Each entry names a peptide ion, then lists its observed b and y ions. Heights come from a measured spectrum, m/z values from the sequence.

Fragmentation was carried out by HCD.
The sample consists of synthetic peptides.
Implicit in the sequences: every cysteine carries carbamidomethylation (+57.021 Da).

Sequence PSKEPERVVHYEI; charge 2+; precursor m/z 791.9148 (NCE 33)
313.187; 31 [b3]
424.208; 43 [y3]
442.230; 54 [b4]
561.267; 23 [y4]
580.315; 100 [b10^2]
661.846; 53 [b11^2]
726.367; 69 [b12^2]
1141.600; 85 [y9]
1159.622; 40 [b10]

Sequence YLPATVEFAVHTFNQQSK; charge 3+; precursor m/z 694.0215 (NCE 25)
147.113; 2 [y1]
234.145; 1 [y2]
277.155; 14 [b2]
374.207; 1 [b3]
495.244; 2 [y8^2]
580.296; 1 [y10^2]
604.305; 1 [y5]
653.831; 5 [y11^2]
718.352; 6 [y12^2]
751.373; 1 [y6]
767.886; 5 [y13^2]
818.410; 19 [y14^2]
852.421; 4 [y7]
853.928; 9 [y15^2]
902.455; 100 [y16^2]
989.480; 5 [y8]
1088.548; 2 [y9]
1306.654; 2 [y11]
1435.696; 1 [y12]

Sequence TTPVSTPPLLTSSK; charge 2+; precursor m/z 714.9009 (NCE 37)
147.113; 2 [y1]
203.103; 7 [b2]
234.145; 4 [y2]
300.155; 1 [b3]
321.177; 6 [y3]
373.226; 1 [y7^2]
399.224; 1 [b4]
421.753; 6 [y8^2]
422.225; 14 [y4]
486.256; 1 [b5]
535.309; 12 [y5]
565.327; 1 [y11^2]
613.853; 2 [y12^2]
648.393; 3 [y6]
745.445; 17 [y7]
842.498; 100 [y8]
943.546; 11 [y9]
1030.578; 34 [y10]
1129.646; 8 [y11]
1226.699; 4 [y12]

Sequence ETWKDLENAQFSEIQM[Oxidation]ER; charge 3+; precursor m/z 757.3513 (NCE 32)
175.119; 22 [y1]
304.162; 21 [y2]
387.195; 7 [b6^2]
451.197; 24 [y3]
508.738; 19 [b8^2]
544.256; 18 [b9^2]
579.255; 68 [y4]
692.340; 59 [y5]
821.382; 44 [y6]
902.425; 33 [b7]
908.414; 100 [y7]
1016.468; 18 [b8]
1055.483; 66 [y8]
1087.505; 10 [b9]
1215.564; 8 [b10]

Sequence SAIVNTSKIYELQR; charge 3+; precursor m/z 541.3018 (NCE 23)
159.076; 27 [b2]
175.119; 2 [y1]
272.160; 29 [b3]
303.178; 2 [y2]
354.687; 3 [y5^2]
371.229; 7 [b4]
401.227; 2 [b8^2]
411.229; 1 [y6^2]
416.262; 5 [y3]
457.769; 1 [b9^2]
475.277; 1 [y7^2]
485.272; 1 [b5]
518.793; 5 [y8^2]
539.301; 1 [b10^2]
545.304; 9 [y4]
569.317; 11 [y9^2]
586.320; 1 [b6]
603.822; 1 [b11^2]
626.338; 69 [y10^2]
660.364; 1 [b12^2]
673.352; 1 [b7]
675.872; 100 [y11^2]
708.367; 9 [y5]
732.414; 69 [y12^2]
767.933; 4 [y13^2]
801.446; 3 [b8]
821.452; 3 [y6]
914.531; 2 [b9]
1036.579; 1 [y8]

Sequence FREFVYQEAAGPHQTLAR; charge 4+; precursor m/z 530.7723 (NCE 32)
175.119; 11 [y1]
246.156; 6 [y2]
290.648; 1 [b4^2]
304.177; 3 [b2]
340.182; 1 [b5^2]
341.189; 1 [y10^3]
359.240; 4 [y3]
363.206; 17 [y6^2]
411.733; 22 [y7^2]
421.713; 3 [b6^2]
433.219; 8 [b3]
440.243; 39 [y8^2]
460.288; 14 [y4]
475.762; 49 [y9^2]
481.244; 1 [y13^3]
485.743; 2 [b7^2]
511.281; 63 [y10^2]
550.264; 3 [b8^2]
575.802; 64 [y11^2]
580.288; 41 [b4]
588.346; 24 [y5]
639.831; 13 [y12^2]
679.356; 100 [b5]
698.338; 2 [b12^2]
721.363; 8 [y13^2]
725.405; 10 [y6]
822.458; 14 [y7]
842.420; 27 [b6]
844.431; 4 [y15^2]
879.480; 17 [y8]
950.517; 8 [y9]
970.478; 6 [b7]
1021.554; 6 [y10]
1099.521; 2 [b8]
1150.596; 3 [y11]

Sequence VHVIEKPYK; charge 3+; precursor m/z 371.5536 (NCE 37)
147.113; 24 [y1]
204.118; 9 [y3^2]
237.135; 100 [b2]
310.176; 37 [y2]
336.203; 41 [b3]
407.229; 47 [y3]
449.287; 2 [b4]
535.324; 6 [y4]
578.330; 1 [b5]
664.366; 4 [y5]
777.451; 4 [y6]
876.519; 1 [y7]

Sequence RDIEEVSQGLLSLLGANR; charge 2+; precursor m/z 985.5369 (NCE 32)
175.119; 68 [y1]
272.135; 100 [b2]
289.162; 7 [y2]
360.199; 8 [y3]
385.219; 11 [b3]
417.220; 26 [y4]
507.746; 13 [b9^2]
514.262; 67 [b4]
530.305; 19 [y5]
564.288; 11 [b10^2]
620.830; 8 [b11^2]
643.305; 58 [b5]
664.346; 15 [b12^2]
730.421; 20 [y7]
742.373; 32 [b6]
829.405; 15 [b7]
843.505; 18 [y8]
957.464; 21 [b8]
1013.610; 37 [y10]
1014.485; 19 [b9]
1127.569; 24 [b10]
1141.669; 19 [y11]
1228.701; 43 [y12]
1240.653; 21 [b11]
1327.769; 62 [y13]
1440.769; 16 [b13]
1456.812; 43 [y14]
1553.853; 18 [b14]
1585.854; 10 [y15]
1681.912; 10 [b16]
1698.938; 30 [y16]
1795.955; 24 [b17]
1813.965; 20 [y17]

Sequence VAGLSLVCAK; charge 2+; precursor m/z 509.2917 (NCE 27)
147.113; 2 [y1]
171.113; 61 [b2]
218.150; 3 [y2]
228.134; 43 [b3]
339.186; 1 [y6^2]
341.218; 10 [b4]
378.181; 17 [y3]
395.728; 2 [y7^2]
424.239; 2 [y8^2]
428.250; 3 [b5]
459.758; 5 [y9^2]
477.249; 20 [y4]
541.334; 3 [b6]
590.333; 19 [y5]
640.403; 1 [b7]
677.365; 92 [y6]
790.449; 10 [y7]
800.433; 1 [b8]
847.471; 100 [y8]
871.471; 1 [b9]
918.508; 35 [y9]

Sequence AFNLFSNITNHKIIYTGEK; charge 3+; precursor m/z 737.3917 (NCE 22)
147.113; 1 [y1]
219.113; 11 [b2]
333.156; 20 [b3]
446.240; 10 [b4]
593.308; 5 [b5]
601.830; 5 [y10^2]
652.354; 11 [y11^2]
694.359; 5 [b12^2]
750.902; 1 [b13^2]
765.917; 10 [y13^2]
809.433; 47 [y14^2]
823.456; 2 [y7]
882.968; 100 [y15^2]
939.499; 29 [b16^2]
939.510; 29 [y16^2]
996.531; 46 [y17^2]

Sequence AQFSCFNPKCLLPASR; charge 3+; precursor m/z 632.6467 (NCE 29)
175.119; 6 [y1]
200.103; 32 [b2]
215.624; 2 [y4^2]
333.188; 2 [y3]
347.171; 2 [b3]
430.241; 25 [y4]
472.771; 2 [y8^2]
521.297; 6 [y9^2]
543.325; 7 [y5]
578.319; 5 [y10^2]
651.853; 5 [y11^2]
656.409; 4 [y6]
731.868; 11 [y12^2]
775.384; 44 [y13^2]
816.440; 11 [y7]
848.919; 100 [y14^2]
944.535; 1 [y8]
1041.587; 12 [y9]
1155.630; 3 [y10]
1302.699; 2 [y11]